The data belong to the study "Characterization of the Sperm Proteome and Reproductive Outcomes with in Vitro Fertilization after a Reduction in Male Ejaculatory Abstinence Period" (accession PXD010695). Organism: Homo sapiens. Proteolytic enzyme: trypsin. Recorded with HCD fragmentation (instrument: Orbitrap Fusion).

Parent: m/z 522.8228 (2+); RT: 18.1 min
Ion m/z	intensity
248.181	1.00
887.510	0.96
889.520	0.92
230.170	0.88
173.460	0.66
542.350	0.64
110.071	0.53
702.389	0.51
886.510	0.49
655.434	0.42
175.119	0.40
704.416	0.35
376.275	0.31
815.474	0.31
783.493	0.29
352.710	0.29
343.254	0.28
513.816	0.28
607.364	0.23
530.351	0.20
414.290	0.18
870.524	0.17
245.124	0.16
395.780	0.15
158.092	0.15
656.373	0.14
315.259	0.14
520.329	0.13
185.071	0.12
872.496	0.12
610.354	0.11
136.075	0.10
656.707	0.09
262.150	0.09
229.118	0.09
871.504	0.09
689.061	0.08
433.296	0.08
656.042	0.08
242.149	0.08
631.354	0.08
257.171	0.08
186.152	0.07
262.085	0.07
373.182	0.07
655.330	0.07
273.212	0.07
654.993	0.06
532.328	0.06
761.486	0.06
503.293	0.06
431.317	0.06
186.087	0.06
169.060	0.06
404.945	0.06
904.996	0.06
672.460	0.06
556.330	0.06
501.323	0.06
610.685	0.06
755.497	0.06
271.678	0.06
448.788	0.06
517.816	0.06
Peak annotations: 158.09 [y(1)-NH3], 175.12 [y(1)], 230.17 [cleaved tag], 245.12 [y(2)-NH3], 262.15 [y(2)], 315.26 [a(1)], 343.25 [b(1)], 373.18 [y(3)-NH3], 414.29 [b(2)], 503.29 [y(4)], 513.82 [prec-H2O^2], 542.35 [b(3)], 631.35 [y(5)], 655.43 [b(4)], 702.39 [y(6)], 755.50 [a(5)], 783.49 [b(5)], 870.52 [b(6)]
Assignment: [TMT6plex]-LAQLQSR
Reliability: 0.99
PTMs: a TMT 6/10/11-plex tag on the N-terminus
Formula: C42[13C]4H82N13[15N]O13
Monoisotopic mass: 1043.6290 Da
Precursor error: +1.9 ppm
Explained intensity: 35%
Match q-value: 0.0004